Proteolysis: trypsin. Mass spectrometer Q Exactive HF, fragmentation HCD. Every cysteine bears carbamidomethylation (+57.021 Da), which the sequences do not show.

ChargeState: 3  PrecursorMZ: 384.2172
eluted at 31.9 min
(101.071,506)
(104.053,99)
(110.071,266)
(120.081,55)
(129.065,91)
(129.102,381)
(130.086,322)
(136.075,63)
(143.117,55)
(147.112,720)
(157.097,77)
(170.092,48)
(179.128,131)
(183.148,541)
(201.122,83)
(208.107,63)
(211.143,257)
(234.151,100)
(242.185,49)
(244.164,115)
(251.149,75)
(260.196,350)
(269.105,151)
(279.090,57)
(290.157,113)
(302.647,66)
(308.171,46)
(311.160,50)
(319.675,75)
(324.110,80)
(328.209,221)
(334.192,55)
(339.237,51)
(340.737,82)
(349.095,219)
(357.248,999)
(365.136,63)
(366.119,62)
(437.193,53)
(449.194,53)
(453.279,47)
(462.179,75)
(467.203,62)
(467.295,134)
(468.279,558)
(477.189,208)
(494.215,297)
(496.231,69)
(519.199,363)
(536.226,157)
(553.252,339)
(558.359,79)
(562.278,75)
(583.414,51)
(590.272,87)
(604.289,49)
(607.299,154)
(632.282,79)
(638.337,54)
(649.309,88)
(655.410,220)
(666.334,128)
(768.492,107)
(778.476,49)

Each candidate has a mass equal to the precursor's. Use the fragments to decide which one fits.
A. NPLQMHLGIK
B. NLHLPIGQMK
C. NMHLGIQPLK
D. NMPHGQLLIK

Choice C (NMHLGIQPLK).

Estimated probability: 99%
What each peak is:
* 101.071 = immonium Q
* 104.053 = immonium M
* 110.071 = immonium H
* 129.102 = y1-H2O
* 130.086 = y1-NH3
* 147.112 = y1
* 179.128 = y3(2+)
* 183.148 = internal-PL-CO
* 211.143 = internal-PL
* 242.185 = y2-H2O
* 251.149 = internal-HL
* 260.196 = y2
* 269.105 = internal-MH
* 308.171 = internal-HLG
* 328.209 = y6(2+)
* 339.237 = y3-H2O
* 357.248 = y3
* 365.136 = b3-H2O
* 366.119 = b3-NH3
* 453.279 = y8(2+)
* 467.295 = y4-H2O
* 468.279 = y4-NH3
* 496.231 = b4
* 536.226 = b5-NH3
* 553.252 = b5
* 638.337 = a6
* 649.309 = b6-NH3
* 655.410 = y6
* 666.334 = b6
* 768.492 = y7